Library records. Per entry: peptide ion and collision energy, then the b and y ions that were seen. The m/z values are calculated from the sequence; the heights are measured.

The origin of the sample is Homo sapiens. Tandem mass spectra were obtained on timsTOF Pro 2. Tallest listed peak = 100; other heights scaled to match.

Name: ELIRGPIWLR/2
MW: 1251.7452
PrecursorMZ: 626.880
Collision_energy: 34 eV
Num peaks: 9
288.203 59 y2
474.282 74 y3
512.319 100 b4
569.341 64 b5
684.419 14 y5
741.441 59 y6
779.477 34 b7
965.557 89 b8
1078.641 12 b9

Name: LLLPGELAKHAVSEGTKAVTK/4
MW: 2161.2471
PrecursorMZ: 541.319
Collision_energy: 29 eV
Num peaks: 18
147.113 100 y1
227.175 36 b2
418.266 14 y4
510.290 36 y10^2
545.809 14 y11^2
546.361 47 y5
614.338 44 y12^2
647.409 42 y6
678.386 97 y13^2
704.430 43 y7
770.446 15 y15^2
833.473 76 y8
863.478 62 y17^2
912.005 83 y18^2
920.505 67 y9
1008.578 15 b20^2
1019.573 43 y10
1227.669 39 y12

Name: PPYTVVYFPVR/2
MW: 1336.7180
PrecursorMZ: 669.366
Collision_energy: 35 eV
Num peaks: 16
358.176 38 b3
371.240 35 y3
459.224 33 b4
518.309 30 y4
558.292 20 b5
657.361 12 b6
681.372 100 y5
780.440 47 y6
820.424 17 b7
879.509 42 y7
967.492 12 b8
980.556 70 y8
1064.545 4 b9
1143.620 57 y9
1163.614 6 b10
1240.672 36 y10

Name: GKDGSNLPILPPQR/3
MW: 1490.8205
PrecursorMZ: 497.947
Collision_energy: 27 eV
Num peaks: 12
249.145 76 y4^2
400.230 100 y3
410.756 57 y7^2
497.283 72 y4
498.280 96 b10^2
559.247 30 b6
610.367 65 y5
672.331 36 b7
769.384 38 b8
820.504 15 y7
882.468 45 b9
995.552 15 b10

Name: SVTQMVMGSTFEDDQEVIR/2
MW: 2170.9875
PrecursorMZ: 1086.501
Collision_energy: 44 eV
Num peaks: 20
288.203 41 y2
387.271 22 y3
416.214 69 b4
547.254 61 b5
644.373 51 y5
646.323 98 b6
759.400 82 y6
777.363 100 b7
834.385 51 b8
874.427 63 y7
921.417 22 b9
1022.465 61 b10
1150.537 22 y9
1251.585 20 y10
1298.576 20 b12
1338.617 51 y11
1395.639 71 y12
1526.679 20 y13
1625.748 43 y14
1656.688 27 b15

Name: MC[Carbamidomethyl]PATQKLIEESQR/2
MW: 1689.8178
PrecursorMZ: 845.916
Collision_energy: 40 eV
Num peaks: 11
292.078 38 b2
390.210 12 y3
460.168 26 b4
519.252 40 y4
648.295 63 y5
874.463 34 y7
930.454 100 b8
1002.558 48 y8
1130.616 76 y9
1301.623 12 b11
1399.754 27 y12

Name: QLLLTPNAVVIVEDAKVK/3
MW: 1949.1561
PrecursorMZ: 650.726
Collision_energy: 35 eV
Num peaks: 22
242.150 58 b2
374.276 95 y3
394.729 31 y7^2
445.313 70 y4
468.318 62 b4
500.806 58 y9^2
550.340 57 y10^2
560.340 28 y5
569.366 54 b5
666.419 27 b6
689.383 30 y6
691.406 62 y13^2
741.930 32 y14^2
780.461 61 b7
788.451 100 y7
851.499 15 b8
901.535 15 y8
902.533 70 b17^2
1000.604 36 y9
1099.672 38 y10
1170.709 53 y11
1381.805 14 y13

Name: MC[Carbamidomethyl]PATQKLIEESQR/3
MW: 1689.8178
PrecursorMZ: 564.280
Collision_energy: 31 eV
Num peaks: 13
292.078 52 b2
390.210 12 y3
519.252 62 y4
616.336 11 y10^2
648.295 100 y5
651.854 27 y11^2
700.381 45 y12^2
761.379 49 y6
817.370 11 b7
874.463 13 y7
1002.558 11 y8
1130.616 11 y9
1172.580 53 b10

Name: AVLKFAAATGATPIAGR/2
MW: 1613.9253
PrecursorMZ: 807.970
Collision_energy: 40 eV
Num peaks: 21
284.197 10 b3
412.292 30 b4
513.314 82 y5
559.360 76 b5
614.362 50 y6
630.397 69 b6
685.399 51 y7
701.434 37 b7
742.421 100 y8
772.472 34 b8
843.468 54 y9
873.519 47 b9
914.505 87 y10
930.541 48 b10
985.543 10 y11
1001.578 11 b11
1056.580 92 y12
1102.625 24 b12
1203.648 59 y13
1312.762 11 b14
1331.743 10 y14

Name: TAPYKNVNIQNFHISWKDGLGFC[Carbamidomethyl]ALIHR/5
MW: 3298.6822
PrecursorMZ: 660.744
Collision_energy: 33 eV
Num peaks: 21
270.145 13 b3
312.178 59 y2
425.262 44 y3
487.255 30 y8^2
538.346 14 y4
609.383 51 y5
629.822 29 y11^2
769.414 39 y6
786.909 56 y13^2
886.967 100 y15^2
888.457 68 b8
916.482 66 y7
955.496 41 y16^2
973.504 28 y8
1001.541 48 b9
1029.031 47 y17^2
1086.052 59 y18^2
1143.609 37 y10
1258.636 13 y11
1263.645 57 y21^2
1659.842 13 y14

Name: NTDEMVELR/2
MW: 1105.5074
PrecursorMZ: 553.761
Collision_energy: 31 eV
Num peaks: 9
288.203 72 y2
331.125 16 b3
417.246 73 y3
460.167 16 b4
516.314 59 y4
647.354 100 y5
776.397 89 y6
891.424 100 y7
992.472 13 y8

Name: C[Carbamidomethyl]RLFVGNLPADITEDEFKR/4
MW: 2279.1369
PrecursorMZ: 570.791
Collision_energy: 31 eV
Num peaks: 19
317.139 57 b2
450.282 33 y3
462.725 85 y7^2
519.267 77 y8^2
577.292 84 b4
579.325 56 y4
612.299 61 y10^2
660.825 16 y11^2
676.360 18 b5
694.352 20 y5
733.381 36 b6
823.394 18 y6
847.424 100 b7
924.442 85 y7
925.968 79 y16^2
1037.526 20 y8
1152.553 82 y9
1223.590 59 y10
1320.643 49 y11

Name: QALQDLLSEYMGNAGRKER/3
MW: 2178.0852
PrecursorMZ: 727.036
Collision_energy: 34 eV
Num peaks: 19
313.187 74 b3
415.733 17 y7^2
441.246 26 b4
444.244 30 y8^2
509.764 33 y9^2
556.273 26 b5
591.296 28 y10^2
655.817 18 y11^2
669.357 41 b6
699.333 42 y12^2
755.875 30 y13^2
812.417 44 y14^2
869.931 100 y15^2
887.481 21 y8
933.960 27 y16^2
990.502 53 y17^2
998.515 35 b9
1026.021 24 y18^2
1463.683 7 b13

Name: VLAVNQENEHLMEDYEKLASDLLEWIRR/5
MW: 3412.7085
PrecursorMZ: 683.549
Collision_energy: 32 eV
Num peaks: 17
284.197 34 b3
331.220 13 y2
436.759 62 y6^2
493.301 91 y7^2
594.330 51 y9^2
625.367 16 b6
629.849 47 y10^2
630.383 36 y4
686.391 79 y11^2
759.426 67 y5
814.960 46 y13^2
872.510 32 y6
954.005 30 y15^2
1084.046 100 y17^2
1140.588 17 y18^2
1209.118 75 y19^2
1622.748 38 b14